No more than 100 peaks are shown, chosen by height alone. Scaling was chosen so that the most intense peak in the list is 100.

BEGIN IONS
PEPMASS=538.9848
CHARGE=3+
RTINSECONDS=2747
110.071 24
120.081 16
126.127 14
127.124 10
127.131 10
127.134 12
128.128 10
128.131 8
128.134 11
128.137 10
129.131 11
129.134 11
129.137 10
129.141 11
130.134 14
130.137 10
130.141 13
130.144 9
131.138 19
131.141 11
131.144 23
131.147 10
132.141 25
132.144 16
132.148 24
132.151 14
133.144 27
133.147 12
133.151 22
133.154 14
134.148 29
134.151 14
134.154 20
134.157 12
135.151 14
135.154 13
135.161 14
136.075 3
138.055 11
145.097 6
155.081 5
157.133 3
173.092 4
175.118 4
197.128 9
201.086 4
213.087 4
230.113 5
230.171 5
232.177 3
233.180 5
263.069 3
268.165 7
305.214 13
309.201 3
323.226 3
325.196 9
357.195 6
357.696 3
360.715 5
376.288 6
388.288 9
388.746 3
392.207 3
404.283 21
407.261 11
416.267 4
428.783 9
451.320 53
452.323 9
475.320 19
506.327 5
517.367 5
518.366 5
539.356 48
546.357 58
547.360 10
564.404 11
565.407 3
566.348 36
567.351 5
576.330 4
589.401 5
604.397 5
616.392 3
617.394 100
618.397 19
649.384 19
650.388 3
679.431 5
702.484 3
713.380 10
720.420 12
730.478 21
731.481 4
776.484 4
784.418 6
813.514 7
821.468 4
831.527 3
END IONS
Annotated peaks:
- b4, 617.394
- b3, 546.357
- y1, 451.320
- y2, 566.348
- reporter ion, 134.148
- reporter ion, 133.144
- reporter ion, 132.141
- reporter ion, 132.148
- reporter ion, 131.144
- reporter ion, 133.151
- b5, 730.478
- b1, 404.283
- reporter ion, 134.154
- b4 13C, 618.397
- reporter ion, 131.138
- b2, 475.320
- y3-CH4SO, 649.384
- reporter ion, 132.144
- reporter ion, 134.151
- reporter ion, 135.161
- reporter ion, 126.127
- reporter ion, 135.151
- reporter ion, 130.134
- reporter ion, 133.154
- reporter ion, 132.151
- reporter ion, 130.141
- whole tag, 305.214
- reporter ion, 135.154
- reporter ion, 133.147
- reporter ion, 134.157
- reporter ion, 127.134
- y4-CH4SO, 720.420
- reporter ion, 129.131
- reporter ion, 131.141
- reporter ion, 128.134
- reporter ion, 129.141
- reporter ion, 129.134
- reporter ion, 128.128
- reporter ion, 128.137
- reporter ion, 131.147
- y3, 713.380
- reporter ion, 129.137
- reporter ion, 127.131
- b3 13C, 547.360
- reporter ion, 130.137
- reporter ion, 127.124
- y1 13C, 452.323
- y3-CH4SO^2, 325.196
- reporter ion, 130.144
- reporter ion, 128.131
- b6-H2O, 813.514
- a1, 376.288
- y3^2, 357.195
- internal-TA-CO, 145.097
- y4, 784.418
- a3, 518.366
- y2 13C, 567.351
- internal-TA-H2O, 155.081
- a4, 589.401
- internal-TA, 173.092
- b5 13C, 731.481
- y5-CH4SO, 821.468
- y3^2 13C, 357.696
- a5, 702.484
- b6, 831.527
- internal-M(+15.99)D, 263.069
- y3-CH4SO 13C, 650.388
Plausible peptides:
1. (+304.21)-VAAALTAM(+15.99)DK(+304.21): secure, 99%
Error: +1.1 ppm; Bonds covered: 9 of 9; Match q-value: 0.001; Precursor neutral mass: 1613.933 Da

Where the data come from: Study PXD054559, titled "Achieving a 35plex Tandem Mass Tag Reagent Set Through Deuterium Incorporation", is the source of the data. The sample material stems from Homo sapiens. Conditions of this sample: material: cells. The peptides result from digestion with trypsin. Fragmentation | HCD.